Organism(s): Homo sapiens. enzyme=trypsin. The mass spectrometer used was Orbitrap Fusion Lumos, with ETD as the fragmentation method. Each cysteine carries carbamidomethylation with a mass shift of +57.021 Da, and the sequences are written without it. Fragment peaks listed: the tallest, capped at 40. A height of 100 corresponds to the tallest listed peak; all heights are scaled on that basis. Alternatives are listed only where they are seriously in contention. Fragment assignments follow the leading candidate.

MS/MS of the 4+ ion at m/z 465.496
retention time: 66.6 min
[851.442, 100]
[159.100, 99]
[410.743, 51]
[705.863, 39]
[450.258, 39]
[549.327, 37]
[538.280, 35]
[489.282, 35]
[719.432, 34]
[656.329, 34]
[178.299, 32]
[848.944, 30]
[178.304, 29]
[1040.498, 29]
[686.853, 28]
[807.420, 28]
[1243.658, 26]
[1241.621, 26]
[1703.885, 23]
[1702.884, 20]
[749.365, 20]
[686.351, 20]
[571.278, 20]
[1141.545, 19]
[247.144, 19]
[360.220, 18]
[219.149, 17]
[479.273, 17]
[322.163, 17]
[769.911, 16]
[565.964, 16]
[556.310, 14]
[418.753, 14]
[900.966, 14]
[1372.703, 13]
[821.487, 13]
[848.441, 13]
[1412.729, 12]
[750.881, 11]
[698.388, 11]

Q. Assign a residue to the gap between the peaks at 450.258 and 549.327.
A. Difference 99.069, in line with valine (V) (residue mass 99.068).

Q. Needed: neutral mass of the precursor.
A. Evaluating 4 × (m/z − 1.00728) gives 1857.955 Da.

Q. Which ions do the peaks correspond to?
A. 159.100 (z(1)+ +R), 322.163 (z(2)+ +Y), 450.258 (z(3)+ +K), 549.327 (z(4)+ +V), 719.432 (z(6)+ +VA), 360.220 (z(6)++), 410.743 (z(7)++ +T), 479.273 (z(8)++ +H), 556.310 (z(10)++ +GP), 686.351 (z(12)++ +EM), 848.441 (z(15)++ +VPQ), 565.964 (z(15)+++), 489.282 (c(4)+), 749.365 (c(6)+ +EM), 1040.498 (c(9)+ +GPH), 1141.545 (c(10)+ +T), 571.278 (c(10)++), 656.329 (c(12)++ +VA), 705.863 (c(13)++ +V), 769.911 (c(14)++ +K), 851.442 (c(15)++ +Y), 821.487 (z(7)+H+), 1243.658 (z(11)+H+), 1372.703 (z(12)+H+), 686.853 (z(12)++ isotope)

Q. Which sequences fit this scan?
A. FVPQEMGPHTVAVKYR (99%)

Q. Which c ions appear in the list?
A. c4, c6, c9, c10, c12, c13, c14 and c15.